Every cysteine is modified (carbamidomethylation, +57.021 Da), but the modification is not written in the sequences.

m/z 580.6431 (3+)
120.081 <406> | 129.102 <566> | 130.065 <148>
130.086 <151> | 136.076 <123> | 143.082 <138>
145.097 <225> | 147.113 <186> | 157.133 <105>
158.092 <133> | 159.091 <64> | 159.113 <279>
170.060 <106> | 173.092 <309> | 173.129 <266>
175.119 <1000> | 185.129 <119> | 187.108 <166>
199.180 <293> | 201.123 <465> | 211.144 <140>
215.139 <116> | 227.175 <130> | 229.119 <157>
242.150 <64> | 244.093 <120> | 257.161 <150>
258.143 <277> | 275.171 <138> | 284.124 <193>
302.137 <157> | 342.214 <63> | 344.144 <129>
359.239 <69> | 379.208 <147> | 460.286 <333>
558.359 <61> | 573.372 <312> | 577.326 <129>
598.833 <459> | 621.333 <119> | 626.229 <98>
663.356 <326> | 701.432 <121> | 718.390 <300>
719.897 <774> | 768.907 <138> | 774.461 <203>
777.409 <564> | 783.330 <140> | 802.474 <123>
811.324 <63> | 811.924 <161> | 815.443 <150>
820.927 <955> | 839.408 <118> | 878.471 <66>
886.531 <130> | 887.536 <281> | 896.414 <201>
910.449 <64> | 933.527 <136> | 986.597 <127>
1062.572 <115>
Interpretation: VSDLETSLATQLTALR plus a sodium ion in place of a proton (+21.982 Da), site not determined
Est. probability: 90%
Peaks accounted for:
ion	m/z
y1	175.119
y3	359.239
y4	460.286
y5	573.372
y6	701.432
y7	802.474
y9	986.597
y12++	663.356
y13++	719.897
y14++	777.409
y15++	820.927
b2	187.108
b3	302.137
y1-NH3	158.092
y3-NH3	342.214
y14-NH3++	768.907
y15-H2O++	811.924
b3-H2O	284.124
a2	159.113
int AT-CO	145.097
int LA-CO	157.133
int AT	173.092
int SL-CO	173.129
int LA	185.129
int SL	201.123
int LT	215.139
int DL	229.119
int QL	242.150

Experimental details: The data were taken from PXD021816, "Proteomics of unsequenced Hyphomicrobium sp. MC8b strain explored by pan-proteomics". Sample species: Hyphomicrobium sp. MC8b. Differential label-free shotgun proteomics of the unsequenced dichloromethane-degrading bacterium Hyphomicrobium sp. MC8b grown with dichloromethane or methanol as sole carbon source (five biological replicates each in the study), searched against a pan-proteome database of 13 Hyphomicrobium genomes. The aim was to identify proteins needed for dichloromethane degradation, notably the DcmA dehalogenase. The sample: strain: MC8b; material: cells; medium: mineral minimal medium; time: exponential phase; genome: PRJEB40967. Cleaved with trypsin. Acquired on Q Exactive HF.